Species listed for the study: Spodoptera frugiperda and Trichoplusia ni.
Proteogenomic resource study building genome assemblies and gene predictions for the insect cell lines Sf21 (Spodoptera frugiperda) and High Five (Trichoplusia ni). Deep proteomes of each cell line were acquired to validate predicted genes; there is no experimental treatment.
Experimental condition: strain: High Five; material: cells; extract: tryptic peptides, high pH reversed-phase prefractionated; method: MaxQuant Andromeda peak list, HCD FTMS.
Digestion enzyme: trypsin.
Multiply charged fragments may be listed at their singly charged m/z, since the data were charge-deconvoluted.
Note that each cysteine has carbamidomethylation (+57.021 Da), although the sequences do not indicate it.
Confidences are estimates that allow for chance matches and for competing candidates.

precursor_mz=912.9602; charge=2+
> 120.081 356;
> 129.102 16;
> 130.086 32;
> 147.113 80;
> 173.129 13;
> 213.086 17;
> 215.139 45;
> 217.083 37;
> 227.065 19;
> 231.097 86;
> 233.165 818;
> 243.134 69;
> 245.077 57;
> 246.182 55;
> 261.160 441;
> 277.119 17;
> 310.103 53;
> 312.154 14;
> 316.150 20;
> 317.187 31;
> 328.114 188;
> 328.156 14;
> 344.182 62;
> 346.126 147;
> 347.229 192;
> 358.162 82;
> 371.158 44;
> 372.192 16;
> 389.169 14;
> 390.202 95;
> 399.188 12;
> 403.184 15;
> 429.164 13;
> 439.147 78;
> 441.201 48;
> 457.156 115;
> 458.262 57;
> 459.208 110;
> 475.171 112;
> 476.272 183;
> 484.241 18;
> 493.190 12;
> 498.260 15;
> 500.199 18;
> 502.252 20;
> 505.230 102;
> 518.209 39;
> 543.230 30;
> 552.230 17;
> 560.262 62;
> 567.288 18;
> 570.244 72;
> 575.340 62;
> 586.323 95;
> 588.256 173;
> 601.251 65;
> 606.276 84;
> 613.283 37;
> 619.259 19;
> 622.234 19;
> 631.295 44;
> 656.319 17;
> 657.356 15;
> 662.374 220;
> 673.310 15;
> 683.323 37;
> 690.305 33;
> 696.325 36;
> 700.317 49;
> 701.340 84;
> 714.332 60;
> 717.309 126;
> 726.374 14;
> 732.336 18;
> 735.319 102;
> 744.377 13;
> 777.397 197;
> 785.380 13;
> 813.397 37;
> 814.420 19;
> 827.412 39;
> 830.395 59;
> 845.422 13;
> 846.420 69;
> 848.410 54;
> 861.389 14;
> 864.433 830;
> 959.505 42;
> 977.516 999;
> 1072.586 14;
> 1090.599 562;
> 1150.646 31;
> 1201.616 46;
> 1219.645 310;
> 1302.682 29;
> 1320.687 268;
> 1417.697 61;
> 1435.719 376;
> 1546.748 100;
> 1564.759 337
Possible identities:
1) FLEDTEILSDSVETVK [99%]
Molecular formula: C80H129N17O31; Calculated mass: 1823.9040 Da; Mass error: +1.0 ppm; Backbone bonds with an ion: 14 of 15; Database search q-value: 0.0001; Protein match: Nesprin-1-like isoform X1 (LOC113497210, A0A7E5VVT2); Protein positions: 14203-14218; Residues the ladder does not order: F1-L2
Fragment annotation: immonium F 120.081, y1-H2O 129.102, y1-NH3 130.086, y1 147.113, internal-TE-H2O 213.086, internal-LE-CO 215.139, internal-DT 217.083, internal-ED-H2O 227.065, internal-TE 231.097, a2 233.165, internal-LE 243.134, internal-ED 245.077, y2 246.182, b2 261.160, internal-LSD 316.150, internal-EDT-H2O 328.114, internal-TEI 344.182, internal-EDT 346.126, y3 347.229, internal-LED 358.162, b3-H2O 372.192, internal-SDSV 389.169, b3 390.202, internal-LSDS 403.184, y4-H2O 458.262, internal-LEDT 459.208, internal-EDTE 475.171, y4 476.272, b4 505.230, y5 575.340, b5 606.276, y6 662.374, b6-H2O 717.309, b6 735.319, y7 777.397, b7-H2O 830.395, y8-H2O 846.420, b7 848.410, y8 864.433, y9-H2O 959.505, y9 977.516, y10-H2O 1072.586, y10 1090.599, y11 1219.645, y12-H2O 1302.682, y12 1320.687, y13-H2O 1417.697, y13 1435.719, y14-H2O 1546.748, y14 1564.759